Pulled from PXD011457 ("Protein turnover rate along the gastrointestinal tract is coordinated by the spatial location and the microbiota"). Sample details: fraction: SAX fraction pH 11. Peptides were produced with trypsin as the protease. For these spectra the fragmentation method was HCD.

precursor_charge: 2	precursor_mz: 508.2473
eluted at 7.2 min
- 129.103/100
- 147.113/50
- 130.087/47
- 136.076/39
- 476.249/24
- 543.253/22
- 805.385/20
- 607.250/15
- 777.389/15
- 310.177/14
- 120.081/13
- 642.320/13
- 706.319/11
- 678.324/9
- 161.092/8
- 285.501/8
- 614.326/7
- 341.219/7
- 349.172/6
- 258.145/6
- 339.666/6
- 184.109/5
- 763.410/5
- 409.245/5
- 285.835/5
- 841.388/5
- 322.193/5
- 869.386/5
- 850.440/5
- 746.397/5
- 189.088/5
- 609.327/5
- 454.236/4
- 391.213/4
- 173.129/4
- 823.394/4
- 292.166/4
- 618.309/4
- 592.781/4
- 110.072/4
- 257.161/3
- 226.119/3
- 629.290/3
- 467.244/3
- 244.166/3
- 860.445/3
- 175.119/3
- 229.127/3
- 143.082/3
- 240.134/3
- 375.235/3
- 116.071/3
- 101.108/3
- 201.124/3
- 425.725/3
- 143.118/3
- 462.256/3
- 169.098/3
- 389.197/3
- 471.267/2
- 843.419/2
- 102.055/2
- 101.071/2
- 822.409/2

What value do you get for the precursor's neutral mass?
It comes to 1014.480 Da, via (m/z − 1.00728) × 2.

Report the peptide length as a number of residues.
Residue count: 8.

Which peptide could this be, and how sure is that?
1. TSM(+15.99)RDVYK	99%

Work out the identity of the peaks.
ion	m/z
y1 +K	147.113
y2 +Y	310.177
y3 +V	409.245
b2 +TS	189.088
b5 +M(+15.99)RD	607.250
b6 +V	706.319
b7 +Y	869.386
y1-H2O	129.103
y1-NH3	130.087
y2-H2O	292.166
y6-CH4SO	763.410
y7-CH4SO	850.440
b5-CH4SO	543.253
b6-CH4SO	642.320
b7-CH4SO	805.385
a2	161.092
a6	678.324
a7	841.388
precursor-CH4SO++	476.249
imm(K)	101.108
imm(Y)	136.076

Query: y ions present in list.
y1, y2 and y3.

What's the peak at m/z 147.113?
Identity of m/z 147.113: y1 - the last residue (K), charge 1+.

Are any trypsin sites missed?
1 (after R4).

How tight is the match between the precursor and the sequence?
Error in ppm: -0.4 (calculated m/z 508.2475).